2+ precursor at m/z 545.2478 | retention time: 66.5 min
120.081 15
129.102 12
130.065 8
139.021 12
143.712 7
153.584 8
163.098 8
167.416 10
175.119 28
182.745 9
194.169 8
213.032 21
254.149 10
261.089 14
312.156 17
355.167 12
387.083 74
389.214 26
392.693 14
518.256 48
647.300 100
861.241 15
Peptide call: (-17.03)-QSLMEEVDR (confidence 0.99)
Mods: cyclisation to pyroglutamate on the N-terminus; Molecular formula: C44H72N12O18S; Theoretical neutral mass: 1088.4808 Da; Mass error: +0.2 ppm; Cleavages seen: 5 of 8; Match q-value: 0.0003; Observed mass: 1088.481 Da; Residues whose order the peaks leave open: Q1-L3, V7-D8
Peak identities: 175.119 y1, 261.089 int. ME, 312.156 b3, 389.214 y3, 518.256 y4, 647.300 y5

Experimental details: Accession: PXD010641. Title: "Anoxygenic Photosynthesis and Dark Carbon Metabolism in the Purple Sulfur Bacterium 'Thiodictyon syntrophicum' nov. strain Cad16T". Sample origin: Candidatus Thiodictyon syntrophicum str. Cad16. The sample: strain: Cad16T; genome: GCA_002813775.1; material: cells from in situ dialysis bag culture; medium: autotrophic Pfennig's medium II; setting: Lake Cadagno chemocline, in situ. Protease: trypsin. The spectra come from Q Exactive, and fragmentation was by HCD.